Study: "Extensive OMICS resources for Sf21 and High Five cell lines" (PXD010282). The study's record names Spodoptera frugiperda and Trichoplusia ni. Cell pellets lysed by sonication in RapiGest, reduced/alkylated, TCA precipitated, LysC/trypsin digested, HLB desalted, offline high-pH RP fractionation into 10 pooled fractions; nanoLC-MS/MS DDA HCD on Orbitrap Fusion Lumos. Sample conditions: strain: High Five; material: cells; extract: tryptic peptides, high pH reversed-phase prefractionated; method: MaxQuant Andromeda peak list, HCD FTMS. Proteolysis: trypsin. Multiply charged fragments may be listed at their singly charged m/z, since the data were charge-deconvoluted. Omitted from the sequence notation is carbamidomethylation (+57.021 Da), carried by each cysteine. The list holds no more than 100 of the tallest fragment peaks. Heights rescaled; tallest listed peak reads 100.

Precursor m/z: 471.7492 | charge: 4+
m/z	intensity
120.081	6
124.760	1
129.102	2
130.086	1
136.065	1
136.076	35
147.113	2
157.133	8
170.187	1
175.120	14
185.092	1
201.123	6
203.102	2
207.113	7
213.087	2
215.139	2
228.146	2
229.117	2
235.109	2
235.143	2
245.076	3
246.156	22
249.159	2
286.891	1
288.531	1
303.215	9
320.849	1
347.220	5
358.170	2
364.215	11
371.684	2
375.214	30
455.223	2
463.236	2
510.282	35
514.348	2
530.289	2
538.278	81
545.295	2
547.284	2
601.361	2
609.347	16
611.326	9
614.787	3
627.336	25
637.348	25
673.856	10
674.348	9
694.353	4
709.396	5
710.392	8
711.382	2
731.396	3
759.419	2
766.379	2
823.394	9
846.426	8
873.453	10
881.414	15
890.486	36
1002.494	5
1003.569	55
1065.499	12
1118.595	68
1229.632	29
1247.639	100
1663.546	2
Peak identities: y1 (175.120); y2 (246.156); y6++ (364.215); y7 (890.486); y8 (1003.569); y9 (1118.595); y10 (1247.639); y11++ (673.856); b2 (228.146); b3 (375.214); b4 (538.278); b5 (637.348); b7 (881.414); y3-NH3 (358.170); y4-NH3 (455.223); y5-NH3 (611.326); y6-NH3 (710.392); y7-NH3 (873.453); y10-H2O (1229.632); b14-H2O++ (846.426); a3 (347.220); a4 (510.282); a5 (609.347); internal VE-CO (201.123); internal VE (229.117); internal ED (245.076); immonium F (120.081); immonium Y (136.076)
Suggested sequence: RAFYVEDLYVRPEAR 99%
Modifications: none; Calculated mass: 1882.9690 Da; Bond coverage: 10 of 14; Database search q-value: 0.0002; Source protein: Diamine acetyltransferase 2-like (LOC113493024, A0A7E5VE66); Protein's organism: Trichoplusia ni